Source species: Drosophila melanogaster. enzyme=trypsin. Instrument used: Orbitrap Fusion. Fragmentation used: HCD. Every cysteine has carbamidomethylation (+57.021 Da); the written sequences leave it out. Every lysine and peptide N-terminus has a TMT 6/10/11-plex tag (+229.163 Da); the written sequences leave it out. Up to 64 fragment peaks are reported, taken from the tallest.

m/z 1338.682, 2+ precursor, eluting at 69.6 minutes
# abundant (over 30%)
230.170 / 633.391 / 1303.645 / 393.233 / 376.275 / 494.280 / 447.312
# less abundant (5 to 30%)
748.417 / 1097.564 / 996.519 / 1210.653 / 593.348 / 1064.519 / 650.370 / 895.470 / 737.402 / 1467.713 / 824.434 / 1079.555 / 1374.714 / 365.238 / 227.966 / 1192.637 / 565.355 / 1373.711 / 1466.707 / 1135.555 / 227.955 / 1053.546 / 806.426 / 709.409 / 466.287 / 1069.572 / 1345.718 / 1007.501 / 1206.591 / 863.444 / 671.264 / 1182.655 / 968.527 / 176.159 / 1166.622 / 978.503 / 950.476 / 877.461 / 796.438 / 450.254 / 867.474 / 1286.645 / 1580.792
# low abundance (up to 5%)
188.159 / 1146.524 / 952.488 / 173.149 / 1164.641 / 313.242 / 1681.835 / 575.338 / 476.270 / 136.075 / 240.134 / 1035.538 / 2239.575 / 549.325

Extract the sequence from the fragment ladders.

Precursor record: m/z 1338.682 | charge 2+ | neutral mass 2675.349 Da.

For the y series, read from the C-terminus and start from water plus a proton (19.018):
y1 376.275: +357.257 = K(+229.16)
y2 447.312: +71.037 = A
y3 633.391: +186.079 = W
y4 748.417: +115.026 = D
y5 863.444: +115.027 = D
y6 950.476: +87.032 = S
y7 1007.501: +57.025 = G
y8 1064.519: +57.018 = G
y9 1135.555: +71.036 = A
y10 1206.591: +71.036 = A
y11 1303.645: +97.054 = P
y12 1466.707: +163.062 = Y
Delta mass, final y ion to intact peptide (MH+): 1209.65 = a gap, not read here

Starting from a proton (1.007), the b series reads from the N-terminus:
b1 393.233: +392.226 = Y with the terminal +229.16
b2 494.280: +101.047 = T
b3 593.348: +99.068 = V
b4 650.370: +57.022 = G
b5 737.402: +87.032 = S
b6 824.434: +87.032 = S
b7 895.470: +71.036 = A
b8 996.519: +101.049 = T
b9 1097.564: +101.045 = T
b10 1210.653: +113.089 = L/I
b11 1373.711: +163.058 = Y

Match = YTVGSSATTLYPAAGGSDDWAK, mass (calc.) = 2675.348 Da. Telling L from I takes more than these masses.

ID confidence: confident
Fragment annotation:
136.08 imm. Y
230.17 cleaved tag
240.13 int. PAA
365.24 a1
376.28 y1
393.23 b1
447.31 y2
466.29 a2
476.27 b2-H2O
494.28 b2
565.36 a3
575.34 b3-H2O
593.35 b3
633.39 y3
650.37 b4
709.41 a5
737.40 b5
748.42 y4
796.44 a6
806.43 b6-H2O
824.43 b6
863.44 y5
867.47 a7
877.46 b7-H2O
895.47 b7
950.48 y6
968.53 a8
978.50 b8-H2O
996.52 b8
1007.50 y7
1064.52 y8
1069.57 a9
1079.56 b9-H2O
1097.56 b9
1135.56 y9
1182.66 a10
1192.64 b10-H2O
1206.59 y10
1210.65 b10
1303.65 y11
1345.72 a11
1373.71 b11
1374.71 b11 isotope
1466.71 y12
1467.71 y12 isotope